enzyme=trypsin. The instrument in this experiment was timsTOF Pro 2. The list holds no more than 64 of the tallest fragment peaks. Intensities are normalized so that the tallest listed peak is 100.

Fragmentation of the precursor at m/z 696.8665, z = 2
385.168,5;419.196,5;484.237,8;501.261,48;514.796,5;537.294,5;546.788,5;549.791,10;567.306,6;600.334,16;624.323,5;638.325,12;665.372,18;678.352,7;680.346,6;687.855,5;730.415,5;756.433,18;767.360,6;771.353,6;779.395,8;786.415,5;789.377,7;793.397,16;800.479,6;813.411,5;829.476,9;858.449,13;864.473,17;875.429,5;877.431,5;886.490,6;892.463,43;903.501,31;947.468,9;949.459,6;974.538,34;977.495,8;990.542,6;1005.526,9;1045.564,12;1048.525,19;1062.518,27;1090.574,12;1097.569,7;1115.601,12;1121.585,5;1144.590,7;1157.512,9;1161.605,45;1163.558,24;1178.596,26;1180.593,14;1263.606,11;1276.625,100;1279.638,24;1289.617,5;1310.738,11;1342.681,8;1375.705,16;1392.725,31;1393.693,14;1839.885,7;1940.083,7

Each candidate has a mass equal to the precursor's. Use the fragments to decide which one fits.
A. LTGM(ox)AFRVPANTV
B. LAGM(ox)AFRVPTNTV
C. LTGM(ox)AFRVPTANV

C
b and y ions with a match: 12 for A, 2 for B and 14 for C.

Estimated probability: 99%
Interpreted peaks:
b4 419.196
y5-17 484.237
y5 501.261
y6 600.334
b12(2+) 638.325
precursor-18(2+) 687.855
y7 756.433
b7 793.397
a8 864.473
b8-17 875.429
y8-17 886.490
b8 892.463
y8 903.501
y9 974.538
b10 1090.574
y10 1121.585
b11-17 1144.590
b11 1161.605
y11 1178.596
y12 1279.638
precursor 1392.725